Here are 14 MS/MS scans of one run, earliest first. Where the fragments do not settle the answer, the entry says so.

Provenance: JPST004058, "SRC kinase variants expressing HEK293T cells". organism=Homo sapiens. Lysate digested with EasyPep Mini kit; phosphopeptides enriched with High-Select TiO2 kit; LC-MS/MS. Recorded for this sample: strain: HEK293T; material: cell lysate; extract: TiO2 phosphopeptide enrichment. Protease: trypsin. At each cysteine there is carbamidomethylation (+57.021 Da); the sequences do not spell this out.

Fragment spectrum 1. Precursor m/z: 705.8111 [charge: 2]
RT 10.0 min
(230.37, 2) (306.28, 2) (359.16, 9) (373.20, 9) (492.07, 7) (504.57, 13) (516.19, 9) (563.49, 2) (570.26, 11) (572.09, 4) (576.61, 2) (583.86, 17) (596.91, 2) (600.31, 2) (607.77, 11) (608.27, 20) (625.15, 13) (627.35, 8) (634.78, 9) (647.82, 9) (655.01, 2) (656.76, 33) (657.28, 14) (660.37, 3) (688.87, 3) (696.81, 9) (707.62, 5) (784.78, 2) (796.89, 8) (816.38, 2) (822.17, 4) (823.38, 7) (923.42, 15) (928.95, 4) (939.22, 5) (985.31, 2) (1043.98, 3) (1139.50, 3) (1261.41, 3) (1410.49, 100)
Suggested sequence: AAESETPGKS(+79.97)PEK
P(correct): 0.85
Runners-up: AAESET(+79.97)PGKSPEK (prob. 0.10)
These differ only in where the modification sits.
Elemental formula: C55H92N15O26P
Explained intensity: 19%
Neutral mass: 1409.608 Da
Annotated peaks under the best match:
ion	m/z
y3	373.20
y8	923.42
y10	1139.50
y10²⁺	570.26
y11²⁺	634.78
b4	359.16
y6-H3PO4	627.35
prec-H2O²⁺	696.81

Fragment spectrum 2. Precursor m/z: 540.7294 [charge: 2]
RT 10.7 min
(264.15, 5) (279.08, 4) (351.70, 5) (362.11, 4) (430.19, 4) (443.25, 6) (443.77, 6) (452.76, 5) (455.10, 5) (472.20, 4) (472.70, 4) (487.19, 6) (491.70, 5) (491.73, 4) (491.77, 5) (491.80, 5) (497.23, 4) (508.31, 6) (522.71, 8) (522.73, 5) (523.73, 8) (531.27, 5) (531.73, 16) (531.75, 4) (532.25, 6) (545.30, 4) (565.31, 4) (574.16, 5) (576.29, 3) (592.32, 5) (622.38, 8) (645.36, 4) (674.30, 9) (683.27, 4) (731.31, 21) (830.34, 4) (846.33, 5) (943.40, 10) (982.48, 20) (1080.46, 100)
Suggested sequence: HPDGGLY(+79.97)NK
P(correct): 0.99
Elemental formula: C44H66N13O17P
Explained intensity: 20%
Neutral mass: 1079.444 Da
Annotated peaks:
ion	m/z
y5	674.30
y6	731.31
y7	846.33
y8	943.40
y8²⁺	472.20
prec-H2O²⁺	531.73
y8²⁺ 13C	472.70

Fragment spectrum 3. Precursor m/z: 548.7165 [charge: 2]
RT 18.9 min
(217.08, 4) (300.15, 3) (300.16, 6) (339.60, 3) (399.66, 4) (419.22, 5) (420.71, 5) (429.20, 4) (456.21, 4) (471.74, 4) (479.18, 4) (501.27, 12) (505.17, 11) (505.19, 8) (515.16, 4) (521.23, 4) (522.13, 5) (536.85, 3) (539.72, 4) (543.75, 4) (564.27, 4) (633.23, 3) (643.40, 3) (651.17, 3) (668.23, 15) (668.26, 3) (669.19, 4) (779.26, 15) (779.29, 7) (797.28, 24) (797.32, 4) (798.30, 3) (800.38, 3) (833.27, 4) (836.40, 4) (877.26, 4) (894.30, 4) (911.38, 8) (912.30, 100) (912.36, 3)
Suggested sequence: ALDEYY(+79.97)DK
P(correct): 0.95
Elemental formula: C46H66N9O20P
Explained intensity: 56%
Neutral mass: 1095.418 Da
Annotated peaks:
ion	m/z
y3	505.17
y4	668.23
y5	797.28
y6	912.30
b3	300.15
b4	429.20
y5-H2O	779.26
y6-H2O	894.30
prec-H2O²⁺	539.72

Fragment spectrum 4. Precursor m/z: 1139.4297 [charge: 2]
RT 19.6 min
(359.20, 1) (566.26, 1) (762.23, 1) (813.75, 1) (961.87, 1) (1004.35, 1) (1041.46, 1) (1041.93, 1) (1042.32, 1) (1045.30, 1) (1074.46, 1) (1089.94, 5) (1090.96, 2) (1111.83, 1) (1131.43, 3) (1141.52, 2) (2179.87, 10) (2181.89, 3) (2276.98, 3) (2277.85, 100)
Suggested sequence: LSEGS(+79.97)QPAEEEEDQET(+79.97)PSR
P(correct): 0.30
Runners-up: LS(+79.97)EGSQPAEEEEDQET(+79.97)PSR (prob. 0.20); LS(+79.97)EGS(+79.97)QPAEEEEDQETPSR (prob. 0.05); something else (prob. 0.45)
These differ only in where the modification sits.
Neutral mass: 2276.845 Da
Annotated peaks under the best match:
ion	m/z
y3	359.20
prec	2277.85

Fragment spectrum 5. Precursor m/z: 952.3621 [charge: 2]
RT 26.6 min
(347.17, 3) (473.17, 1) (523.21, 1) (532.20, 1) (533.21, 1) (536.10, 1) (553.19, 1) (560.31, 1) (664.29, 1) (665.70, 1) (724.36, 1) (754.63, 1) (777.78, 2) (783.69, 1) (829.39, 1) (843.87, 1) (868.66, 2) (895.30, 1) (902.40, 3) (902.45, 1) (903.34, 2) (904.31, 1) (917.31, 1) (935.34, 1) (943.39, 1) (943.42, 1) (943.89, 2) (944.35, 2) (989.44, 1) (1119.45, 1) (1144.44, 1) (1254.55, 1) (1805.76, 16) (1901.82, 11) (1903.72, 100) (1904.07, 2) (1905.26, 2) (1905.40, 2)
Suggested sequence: GREDESY(+79.97)NISEVMS(+79.97)K
P(correct): 0.40
Runners-up: GREDESY(+79.97)NIS(+79.97)EVMSK (prob. 0.10); GREDES(+79.97)YNISEVMS(+79.97)K (prob. 0.05); something else (prob. 0.45)
These differ only in where the modification sits.
Neutral mass: 1902.710 Da
Annotated peaks under the best match:
ion	m/z
b7	917.31
b9	1144.44
y3-H3PO4	347.17
prec	1903.72

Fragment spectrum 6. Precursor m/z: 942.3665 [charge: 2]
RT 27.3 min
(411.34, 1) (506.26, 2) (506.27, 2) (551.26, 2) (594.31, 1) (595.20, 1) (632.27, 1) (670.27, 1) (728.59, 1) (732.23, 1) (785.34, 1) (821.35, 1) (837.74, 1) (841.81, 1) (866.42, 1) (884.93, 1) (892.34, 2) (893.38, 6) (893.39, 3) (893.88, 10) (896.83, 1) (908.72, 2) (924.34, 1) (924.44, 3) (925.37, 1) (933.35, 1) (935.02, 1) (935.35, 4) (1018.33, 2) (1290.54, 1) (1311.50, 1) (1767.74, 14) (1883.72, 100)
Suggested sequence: T(+79.97)HSTSSSLGSGES(+79.97)PFSR
P(correct): 0.15
Runners-up: THS(+79.97)TSSSLGSGES(+79.97)PFSR (prob. 0.10); THSTS(+79.97)SSLGSGES(+79.97)PFSR (prob. 0.05); something else (prob. 0.70)
These differ only in where the modification sits.
Neutral mass: 1882.718 Da
Annotated peaks under the best match:
ion	m/z
y4	506.27
y12	1290.54
b7-H3PO4	670.27
prec-H3PO4²⁺	893.38
prec-H2O²⁺	933.35
prec	1883.72
prec-H3PO4²⁺ 13C	893.88

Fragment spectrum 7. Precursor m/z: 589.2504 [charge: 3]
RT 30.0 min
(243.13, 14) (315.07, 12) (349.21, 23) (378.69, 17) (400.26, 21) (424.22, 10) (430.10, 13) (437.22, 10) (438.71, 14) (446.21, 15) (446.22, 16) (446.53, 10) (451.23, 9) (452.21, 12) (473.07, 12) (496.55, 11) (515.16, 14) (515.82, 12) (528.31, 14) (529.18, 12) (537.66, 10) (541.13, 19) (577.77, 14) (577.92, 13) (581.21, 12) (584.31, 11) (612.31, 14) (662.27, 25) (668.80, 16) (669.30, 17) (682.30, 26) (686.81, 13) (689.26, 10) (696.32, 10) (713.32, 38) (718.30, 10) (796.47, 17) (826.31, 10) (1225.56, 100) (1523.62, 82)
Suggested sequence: EIAEAY(+79.97)DVLS(+79.97)DPRK
P(correct): 0.99
Elemental formula: C70H114N18O31P2
Explained intensity: 58%
Neutral mass: 1764.729 Da
Annotated peaks:
ion	m/z
y3	400.26
y5	682.30
y10²⁺	662.27
y12	1523.62
b2	243.13
y5-H3PO4	584.31
y6-H3PO4²⁺	349.21
y7-H3PO4	796.47
y7-H2O²⁺	438.71
y9-H3PO4²⁺	577.77
y10-H3PO4	1225.56
y12-H3PO4²⁺	713.32
int. AY(+79.97)	315.07
int. AY(+79.97)D	430.10
int. AEAY(+79.97)	515.16

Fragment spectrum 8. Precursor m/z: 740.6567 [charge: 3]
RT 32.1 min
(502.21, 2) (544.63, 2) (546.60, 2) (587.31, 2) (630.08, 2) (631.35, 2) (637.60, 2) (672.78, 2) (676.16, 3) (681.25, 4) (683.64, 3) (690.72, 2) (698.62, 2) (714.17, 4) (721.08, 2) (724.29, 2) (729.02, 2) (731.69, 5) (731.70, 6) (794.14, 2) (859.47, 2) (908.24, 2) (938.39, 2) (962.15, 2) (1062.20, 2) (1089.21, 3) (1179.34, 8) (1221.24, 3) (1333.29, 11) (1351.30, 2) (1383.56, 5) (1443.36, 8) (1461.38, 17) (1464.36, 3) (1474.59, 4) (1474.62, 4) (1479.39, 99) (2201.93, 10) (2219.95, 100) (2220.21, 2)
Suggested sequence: GDSKKDDEENY(+79.97)LDLFSHK
P(correct): 0.60
Runners-up: something else (prob. 0.40)
Neutral mass: 2218.948 Da
Annotated peaks:
ion	m/z
y5	631.35
y7	859.47
y11	1474.62
b11²⁺	681.25
b12	1474.59
prec	2219.95

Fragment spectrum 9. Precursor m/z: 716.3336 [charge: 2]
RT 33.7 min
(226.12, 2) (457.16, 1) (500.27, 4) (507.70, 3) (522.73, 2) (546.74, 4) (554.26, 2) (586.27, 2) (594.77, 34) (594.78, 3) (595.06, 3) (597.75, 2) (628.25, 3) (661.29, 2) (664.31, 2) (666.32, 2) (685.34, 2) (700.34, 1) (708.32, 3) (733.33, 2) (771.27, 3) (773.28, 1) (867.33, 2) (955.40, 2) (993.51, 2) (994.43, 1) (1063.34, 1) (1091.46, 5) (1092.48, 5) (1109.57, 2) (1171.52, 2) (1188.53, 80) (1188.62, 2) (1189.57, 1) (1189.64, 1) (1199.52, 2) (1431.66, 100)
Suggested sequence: DKPPDFAY(+79.97)LASK
P(correct): 0.95
Elemental formula: C63H95N14O22P
Explained intensity: 77%
Neutral mass: 1430.653 Da
Annotated peaks:
ion	m/z
y5	661.29
y8	994.43
y10	1188.53
y10²⁺	594.77
b8²⁺	507.70
b2-H2O	226.12
prec	1431.66
int. PPDFAY(+79.97)	771.27

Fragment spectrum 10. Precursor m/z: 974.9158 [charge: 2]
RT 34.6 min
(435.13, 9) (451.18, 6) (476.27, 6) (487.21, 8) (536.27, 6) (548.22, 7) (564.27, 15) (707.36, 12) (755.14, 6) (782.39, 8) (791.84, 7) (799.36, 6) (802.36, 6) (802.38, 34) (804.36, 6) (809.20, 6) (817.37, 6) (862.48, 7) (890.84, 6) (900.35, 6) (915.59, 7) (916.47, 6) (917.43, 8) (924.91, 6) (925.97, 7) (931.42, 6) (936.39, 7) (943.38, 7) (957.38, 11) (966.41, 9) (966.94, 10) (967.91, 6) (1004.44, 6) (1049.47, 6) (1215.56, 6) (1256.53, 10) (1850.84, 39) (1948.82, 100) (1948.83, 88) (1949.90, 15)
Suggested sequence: YADLTEDQLPS(+79.97)CESLK
P(correct): 0.85
Runners-up: YADLTEDQLPSCES(+79.97)LK (prob. 0.05)
These differ only in where the modification sits.
Elemental formula: C79H126N19O34PS
Explained intensity: 40%
Neutral mass: 1947.817 Da
Annotated peaks under the best match:
ion	m/z
y4	476.27
y7	900.35
y10	1256.53
b5	564.27
b8	936.39
b9	1049.47
y7-H3PO4	802.38
y13-NH3²⁺	791.84
b11-H3PO4	1215.56
a5	536.27
prec-NH3²⁺	966.41
prec	1948.82

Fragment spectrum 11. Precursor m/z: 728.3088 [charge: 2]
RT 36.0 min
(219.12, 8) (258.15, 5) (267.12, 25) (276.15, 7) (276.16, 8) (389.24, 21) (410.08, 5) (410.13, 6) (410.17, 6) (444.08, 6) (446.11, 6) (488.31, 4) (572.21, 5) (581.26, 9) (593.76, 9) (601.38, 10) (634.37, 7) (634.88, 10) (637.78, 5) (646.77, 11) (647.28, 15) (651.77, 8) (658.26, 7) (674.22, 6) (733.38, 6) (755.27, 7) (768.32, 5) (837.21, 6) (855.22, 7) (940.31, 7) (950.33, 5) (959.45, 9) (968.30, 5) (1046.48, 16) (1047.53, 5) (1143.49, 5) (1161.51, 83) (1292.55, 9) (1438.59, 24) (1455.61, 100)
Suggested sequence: YMDSY(+79.97)DIVLEK
P(correct): 0.99
Elemental formula: C62H95N12O24PS
Explained intensity: 69%
Neutral mass: 1454.603 Da
Annotated peaks:
ion	m/z
y2	276.15
y3	389.24
y4	488.31
y5	601.38
y7	959.45
y8	1046.48
y9	1161.51
y9²⁺	581.26
y10	1292.55
y10²⁺	646.77
b3	410.13
b6	855.22
b7	968.30
y2-H2O	258.15
y9-H2O	1143.49
y10-H2O²⁺	637.78
b6-H2O	837.21
a2	267.12
a7	940.31
prec	1455.61

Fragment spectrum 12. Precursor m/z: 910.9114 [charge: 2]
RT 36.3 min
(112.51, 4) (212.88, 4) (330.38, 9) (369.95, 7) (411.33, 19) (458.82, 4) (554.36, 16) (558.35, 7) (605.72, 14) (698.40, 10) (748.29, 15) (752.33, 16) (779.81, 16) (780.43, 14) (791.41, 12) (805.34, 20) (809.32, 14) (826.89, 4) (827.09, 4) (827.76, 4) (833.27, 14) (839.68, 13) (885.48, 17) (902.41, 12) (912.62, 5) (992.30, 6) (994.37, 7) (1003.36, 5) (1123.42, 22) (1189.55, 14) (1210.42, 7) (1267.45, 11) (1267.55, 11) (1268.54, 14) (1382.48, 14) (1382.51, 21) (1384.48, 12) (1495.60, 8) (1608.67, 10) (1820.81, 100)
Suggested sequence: VILLDGSEY(+79.97)TCDVEK
P(correct): 0.99
Elemental formula: C75H122N17O31PS
Explained intensity: 42%
Neutral mass: 1819.808 Da
Annotated peaks:
ion	m/z
y7	994.37
y8	1123.42
y9	1210.42
y9²⁺	605.72
y10	1267.45
y11	1382.48
y12²⁺	748.29
y13	1608.67
b5	554.36
b7	698.40
prec	1820.81

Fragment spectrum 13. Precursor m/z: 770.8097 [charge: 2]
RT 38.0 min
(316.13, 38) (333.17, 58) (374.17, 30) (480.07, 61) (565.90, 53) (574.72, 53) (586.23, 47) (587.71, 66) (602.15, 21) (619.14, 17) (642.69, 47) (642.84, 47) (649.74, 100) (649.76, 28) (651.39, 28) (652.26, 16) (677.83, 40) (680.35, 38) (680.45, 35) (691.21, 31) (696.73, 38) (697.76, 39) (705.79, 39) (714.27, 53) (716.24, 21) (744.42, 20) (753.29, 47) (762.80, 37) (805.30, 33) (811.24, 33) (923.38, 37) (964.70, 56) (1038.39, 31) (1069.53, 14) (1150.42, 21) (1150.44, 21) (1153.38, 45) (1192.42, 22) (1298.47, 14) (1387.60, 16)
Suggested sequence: LEMEDY(+79.97)PSFMAK
P(correct): 0.99
Elemental formula: C65H98N13O24PS2
Explained intensity: 23%
Neutral mass: 1539.605 Da
Annotated peaks:
ion	m/z
y6	680.35
y7	923.38
y8	1038.39
y10	1298.47
y10²⁺	649.74
y11²⁺	714.27
b3	374.17
b9	1192.42
y9-NH3	1150.42

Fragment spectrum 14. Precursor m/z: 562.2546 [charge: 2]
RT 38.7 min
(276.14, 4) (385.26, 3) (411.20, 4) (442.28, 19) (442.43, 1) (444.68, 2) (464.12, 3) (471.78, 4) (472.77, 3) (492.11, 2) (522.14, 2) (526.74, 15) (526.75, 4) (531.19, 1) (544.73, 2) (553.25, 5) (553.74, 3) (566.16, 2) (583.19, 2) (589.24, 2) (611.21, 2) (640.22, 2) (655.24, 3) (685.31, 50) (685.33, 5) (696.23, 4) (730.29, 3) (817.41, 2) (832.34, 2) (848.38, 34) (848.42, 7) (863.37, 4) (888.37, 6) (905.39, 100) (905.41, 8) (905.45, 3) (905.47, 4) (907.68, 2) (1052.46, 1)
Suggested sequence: AFGYY(+79.97)GPLR
P(correct): 0.99
Elemental formula: C51H71N12O15P
Explained intensity: 74%
Neutral mass: 1122.495 Da
Annotated peaks:
ion	m/z
y3	385.26
y4	442.28
y5	685.31
y6	848.38
y7	905.39
y8	1052.46
y8²⁺	526.74
b3	276.14
y7-NH3	888.37
prec-H2O²⁺	553.25
prec-NH3²⁺	553.74
int. GYY(+79.97)	464.12